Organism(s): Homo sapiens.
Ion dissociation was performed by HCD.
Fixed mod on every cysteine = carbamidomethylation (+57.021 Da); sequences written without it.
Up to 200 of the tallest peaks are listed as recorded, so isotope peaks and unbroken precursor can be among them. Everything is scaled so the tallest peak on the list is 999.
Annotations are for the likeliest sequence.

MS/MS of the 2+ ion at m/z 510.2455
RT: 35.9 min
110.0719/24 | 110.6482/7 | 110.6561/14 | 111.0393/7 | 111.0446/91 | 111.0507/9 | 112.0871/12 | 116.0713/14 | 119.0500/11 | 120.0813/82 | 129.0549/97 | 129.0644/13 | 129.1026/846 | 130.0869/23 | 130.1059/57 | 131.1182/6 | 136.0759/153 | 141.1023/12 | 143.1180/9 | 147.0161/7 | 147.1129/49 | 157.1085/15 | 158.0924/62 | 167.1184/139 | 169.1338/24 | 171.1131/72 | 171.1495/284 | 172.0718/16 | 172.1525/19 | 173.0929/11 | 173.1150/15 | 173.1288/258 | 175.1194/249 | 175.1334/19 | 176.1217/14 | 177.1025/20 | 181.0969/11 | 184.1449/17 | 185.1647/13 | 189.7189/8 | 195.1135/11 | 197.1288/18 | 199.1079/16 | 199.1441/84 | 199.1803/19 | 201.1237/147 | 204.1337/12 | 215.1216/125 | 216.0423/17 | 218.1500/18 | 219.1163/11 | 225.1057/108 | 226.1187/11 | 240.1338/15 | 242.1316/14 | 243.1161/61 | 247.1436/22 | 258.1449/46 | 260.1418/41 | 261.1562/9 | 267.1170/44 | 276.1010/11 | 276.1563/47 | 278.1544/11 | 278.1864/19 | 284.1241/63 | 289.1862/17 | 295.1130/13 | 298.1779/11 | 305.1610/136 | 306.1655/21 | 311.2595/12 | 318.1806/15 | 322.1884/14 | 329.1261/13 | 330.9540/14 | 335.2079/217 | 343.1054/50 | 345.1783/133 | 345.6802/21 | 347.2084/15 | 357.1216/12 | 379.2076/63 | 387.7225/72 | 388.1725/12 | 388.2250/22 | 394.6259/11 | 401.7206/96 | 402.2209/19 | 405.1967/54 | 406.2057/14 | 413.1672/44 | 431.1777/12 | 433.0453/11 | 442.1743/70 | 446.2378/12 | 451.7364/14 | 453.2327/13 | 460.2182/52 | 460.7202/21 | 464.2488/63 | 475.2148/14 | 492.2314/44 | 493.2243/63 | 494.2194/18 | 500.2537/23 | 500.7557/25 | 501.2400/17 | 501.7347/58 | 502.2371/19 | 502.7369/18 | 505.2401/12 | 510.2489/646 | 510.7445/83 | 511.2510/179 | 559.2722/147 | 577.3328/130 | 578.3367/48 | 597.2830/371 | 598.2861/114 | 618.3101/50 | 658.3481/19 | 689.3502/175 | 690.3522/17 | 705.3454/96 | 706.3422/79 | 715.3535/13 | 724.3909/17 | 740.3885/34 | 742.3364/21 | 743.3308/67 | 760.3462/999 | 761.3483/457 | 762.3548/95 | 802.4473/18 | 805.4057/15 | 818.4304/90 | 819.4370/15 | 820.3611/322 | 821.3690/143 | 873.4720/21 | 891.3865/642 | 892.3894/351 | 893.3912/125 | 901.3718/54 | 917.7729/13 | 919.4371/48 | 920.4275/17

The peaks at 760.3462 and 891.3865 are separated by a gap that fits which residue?
A difference of 131.0403 is observed; it matches methionine (M), residue mass 131.0405.

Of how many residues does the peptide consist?
It has 8 residues.

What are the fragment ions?
y(1) +R = 175.1194 | y(2) +F = 322.1884 | y(3) +M = 453.2327 | y(5) +SG = 597.2830 | y(6) +Y = 760.3462 | y(7) +M = 891.3865 | b(2) +KM = 260.1418 | y(1)-H2O = 157.1085 | y(1)-NH3 = 158.0924 | y(2)-NH3 = 305.1610 | y(4)-NH3 = 493.2243 | y(6)-H2O = 742.3364 | b(2)-H2O = 242.1316 | b(2)-NH3 = 243.1161 | b(3)-H2O = 405.1967 | b(4)-H2O = 492.2314 | precursor-H2O(2+) = 501.2400 | precursor-NH3(2+) = 501.7347 | precursor(2+) = 510.2489 | internal SGM = 276.1010 | immonium R-NH3 = 112.0871 | immonium F = 120.0813 | immonium Y = 136.0759 | y(1) isotope = 176.1217 | y(2)-NH3 isotope = 306.1655 | precursor-NH3(2+) isotope = 502.2371 | precursor-NH3(2+) 2nd isotope = 502.7369 | y(5) isotope = 598.2861 | y(6) isotope = 761.3483 | y(6) 2nd isotope = 762.3548 | y(7) isotope = 892.3894 | y(7) 2nd isotope = 893.3912

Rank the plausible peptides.
KMYSGMFR
P(correct): 0.99